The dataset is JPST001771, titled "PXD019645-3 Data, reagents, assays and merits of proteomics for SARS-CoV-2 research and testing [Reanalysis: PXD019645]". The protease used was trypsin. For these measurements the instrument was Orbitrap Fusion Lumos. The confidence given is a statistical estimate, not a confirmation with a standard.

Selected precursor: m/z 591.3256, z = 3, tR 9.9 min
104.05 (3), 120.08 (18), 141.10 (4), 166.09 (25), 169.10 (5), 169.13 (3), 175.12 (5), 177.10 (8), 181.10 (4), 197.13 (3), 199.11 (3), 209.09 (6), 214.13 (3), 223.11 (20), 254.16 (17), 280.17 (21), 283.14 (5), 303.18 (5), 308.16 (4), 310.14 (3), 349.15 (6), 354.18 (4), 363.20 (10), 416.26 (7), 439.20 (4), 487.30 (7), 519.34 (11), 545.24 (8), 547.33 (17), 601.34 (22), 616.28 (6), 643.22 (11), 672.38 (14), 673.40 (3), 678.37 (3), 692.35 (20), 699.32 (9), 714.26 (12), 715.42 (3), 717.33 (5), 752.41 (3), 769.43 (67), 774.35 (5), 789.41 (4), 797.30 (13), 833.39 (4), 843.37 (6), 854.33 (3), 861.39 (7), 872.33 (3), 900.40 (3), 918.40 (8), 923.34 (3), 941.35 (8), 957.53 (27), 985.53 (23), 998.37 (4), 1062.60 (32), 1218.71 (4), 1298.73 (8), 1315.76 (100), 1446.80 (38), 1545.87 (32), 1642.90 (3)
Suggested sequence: EPVMPRPPVPANALGAR, probability 99%
Theoretical neutral mass: 1770.9563 Da
Error: -0.8 ppm
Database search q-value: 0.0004
Observed mass: 1770.955 Da
Fragment matches: 175.12 -> y1; 303.18 -> y3; 416.26 -> y4; 487.30 -> y5; 601.34 -> y6; 672.38 -> y7; 769.43 -> y8; 1062.60 -> y11; 1218.71 -> y12; 1315.76 -> y13; 1446.80 -> y14; 1545.87 -> y15; 752.41 -> y8-NH3; 1298.73 -> y13-NH3; 209.09 -> b2-H2O; 308.16 -> b3-H2O; 439.20 -> b4-H2O; 692.35 -> b6-H2O; 789.41 -> b7-H2O; 985.53 -> b9-H2O; 199.11 -> a2; 141.10 -> internal PA-CO; 169.10 -> internal PA; 169.13 -> internal PV-CO; 197.13 -> internal PV; 254.16 -> internal PR; 283.14 -> internal PAN; 354.18 -> internal PANA; 547.33 -> internal PRPPV; 678.37 -> internal PVMPRP; 104.05 -> immonium M